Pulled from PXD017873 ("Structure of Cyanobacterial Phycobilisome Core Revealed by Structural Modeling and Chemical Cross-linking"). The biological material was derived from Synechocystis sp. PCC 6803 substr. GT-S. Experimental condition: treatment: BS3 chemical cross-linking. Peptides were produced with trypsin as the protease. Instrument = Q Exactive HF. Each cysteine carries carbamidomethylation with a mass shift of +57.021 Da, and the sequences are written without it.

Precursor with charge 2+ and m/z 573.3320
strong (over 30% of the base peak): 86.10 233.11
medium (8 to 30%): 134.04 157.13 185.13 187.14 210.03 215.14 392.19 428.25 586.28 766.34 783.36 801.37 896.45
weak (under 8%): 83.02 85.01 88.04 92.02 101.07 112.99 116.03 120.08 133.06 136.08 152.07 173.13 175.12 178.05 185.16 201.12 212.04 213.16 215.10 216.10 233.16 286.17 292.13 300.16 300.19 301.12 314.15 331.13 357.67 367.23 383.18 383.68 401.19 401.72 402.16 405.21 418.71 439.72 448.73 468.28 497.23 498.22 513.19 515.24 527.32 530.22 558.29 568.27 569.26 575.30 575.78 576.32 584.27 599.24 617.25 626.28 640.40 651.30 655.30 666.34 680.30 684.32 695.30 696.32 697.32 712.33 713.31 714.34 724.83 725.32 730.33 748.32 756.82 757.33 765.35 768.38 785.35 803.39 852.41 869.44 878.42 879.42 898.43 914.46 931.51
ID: TIYQLVPPSK
Confidence: 0.90
Close rivals: -
Mods: none | Theoretical neutral mass: 1144.6492 Da | Source protein: Sll0185 protein (sll0185, Q55770) | Protein positions: 228-237 | Protein's organism: Synechocystis sp. | Neutral mass: 1144.649 Da
Interpreted peaks: [(86.10, "L/I immonium"), (101.07, "Q immonium"), (136.08, "Y immonium"), (187.14, "a2"), (215.14, "b2"), (405.21, "internal IYQ"), (428.25, "y4"), (527.32, "y5"), (640.40, "y6"), (931.51, "y8")]